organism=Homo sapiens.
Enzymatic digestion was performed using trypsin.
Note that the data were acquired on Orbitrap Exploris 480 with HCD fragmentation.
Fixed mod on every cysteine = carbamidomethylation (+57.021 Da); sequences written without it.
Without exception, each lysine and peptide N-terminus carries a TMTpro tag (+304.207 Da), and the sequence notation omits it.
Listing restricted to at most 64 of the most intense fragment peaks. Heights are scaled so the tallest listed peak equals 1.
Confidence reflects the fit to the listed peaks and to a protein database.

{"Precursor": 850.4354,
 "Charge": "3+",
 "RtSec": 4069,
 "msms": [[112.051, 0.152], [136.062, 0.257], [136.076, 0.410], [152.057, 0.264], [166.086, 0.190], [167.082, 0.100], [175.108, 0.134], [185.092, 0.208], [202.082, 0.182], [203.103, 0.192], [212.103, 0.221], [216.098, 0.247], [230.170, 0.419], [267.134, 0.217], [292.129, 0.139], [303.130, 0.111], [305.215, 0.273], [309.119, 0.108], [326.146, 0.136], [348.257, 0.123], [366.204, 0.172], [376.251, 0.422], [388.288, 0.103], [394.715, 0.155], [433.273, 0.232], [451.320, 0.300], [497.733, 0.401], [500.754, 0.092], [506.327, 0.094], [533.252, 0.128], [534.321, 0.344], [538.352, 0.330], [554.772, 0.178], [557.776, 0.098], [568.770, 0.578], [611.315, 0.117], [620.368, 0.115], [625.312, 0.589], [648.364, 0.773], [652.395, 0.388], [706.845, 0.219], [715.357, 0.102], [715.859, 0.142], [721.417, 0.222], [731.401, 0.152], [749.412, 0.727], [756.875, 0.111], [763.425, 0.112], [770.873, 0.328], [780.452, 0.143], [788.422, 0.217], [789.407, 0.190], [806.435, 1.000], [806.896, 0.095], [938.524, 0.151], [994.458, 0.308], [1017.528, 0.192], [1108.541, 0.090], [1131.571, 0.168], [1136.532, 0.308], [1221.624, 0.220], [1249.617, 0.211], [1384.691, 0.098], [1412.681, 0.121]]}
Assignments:
451.320,y1 +K
538.352,y2 +S
652.395,y3 +N
780.452,y4 +Q
938.524,y6 +SA
994.458,b5
497.733,b5(2+)
533.252,b6(2+) +A
1136.532,b7 +A
568.770,b7(2+)
1249.617,b8 +I
625.312,b8(2+)
1412.681,b9 +Y
706.845,b9(2+)
770.873,b10(2+) +Q
763.425,y4-NH3
1108.541,a7
1221.624,a8
1384.691,a9
136.076,Imm-Y
305.215,tag ion
Hits: {"CREEDAAIYQASAQNSK": "99%"}
Monoisotopic mass: 2548.2837 Da; Matched intensity: 37%; Bonds covered: 11 of 16; Species: Homo sapiens; Order not shown by the fragments: C1-D5, S12-A13